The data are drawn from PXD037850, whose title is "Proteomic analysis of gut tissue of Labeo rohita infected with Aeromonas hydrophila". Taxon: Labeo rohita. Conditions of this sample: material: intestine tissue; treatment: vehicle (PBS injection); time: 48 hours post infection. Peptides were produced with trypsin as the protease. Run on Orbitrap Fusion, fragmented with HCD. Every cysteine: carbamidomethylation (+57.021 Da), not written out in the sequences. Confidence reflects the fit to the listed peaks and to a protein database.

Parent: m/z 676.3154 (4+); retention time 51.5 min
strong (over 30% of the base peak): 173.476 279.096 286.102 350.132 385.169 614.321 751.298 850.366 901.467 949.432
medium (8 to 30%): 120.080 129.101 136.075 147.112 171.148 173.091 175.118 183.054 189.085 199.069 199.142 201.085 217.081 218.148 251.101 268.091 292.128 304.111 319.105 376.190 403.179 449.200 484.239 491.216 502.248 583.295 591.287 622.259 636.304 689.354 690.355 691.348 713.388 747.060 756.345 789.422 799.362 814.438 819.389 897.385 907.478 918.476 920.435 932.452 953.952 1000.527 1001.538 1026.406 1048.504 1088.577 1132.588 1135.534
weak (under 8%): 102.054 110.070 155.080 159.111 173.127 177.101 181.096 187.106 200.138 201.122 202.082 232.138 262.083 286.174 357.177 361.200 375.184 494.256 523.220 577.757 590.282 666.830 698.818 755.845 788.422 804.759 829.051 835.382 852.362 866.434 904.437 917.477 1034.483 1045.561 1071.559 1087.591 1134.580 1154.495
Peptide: AENAHILNGNASNLEKECQDFEAK (0.90)
Chemical formula: C112H176N34O42S; Theoretical neutral mass: 2701.2402 Da; Precursor mass error: -2.9 ppm; Explained intensity: 16%; Bond coverage: 14 of 23; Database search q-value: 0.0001; Source protein: Glucosamine-6-phosphate isomerase (ROHU_014421, A0A498NSS4); Taxon: Labeo rohita; Measured neutral mass: 2701.232 Da; Residues whose order the peaks leave open: A1-E2, N3-H5, L7-G9, L14-E15, C18-D20, F21-E22
Labelled peaks:
imm. E 102.054
imm. H 110.070
imm. F 120.080
y1-H2O+ 129.101
y1+ 147.112
a2+ 173.091
y2-H2O+ 200.138
b2+ 201.085
y2-NH3+ 201.122
y2+ 218.148
y4+ 494.256
b5+ 523.220
y9++ 577.757
y5-H2O+ 591.287
b6+ 636.304
y11++ 698.818
y12++ 755.845
y12++ isotope 756.345
y13++ 799.362
b22+++ 829.051
y7+ 897.385
b9+ 920.435
y8+ 1026.406
b10+ 1034.483
y9+ 1154.495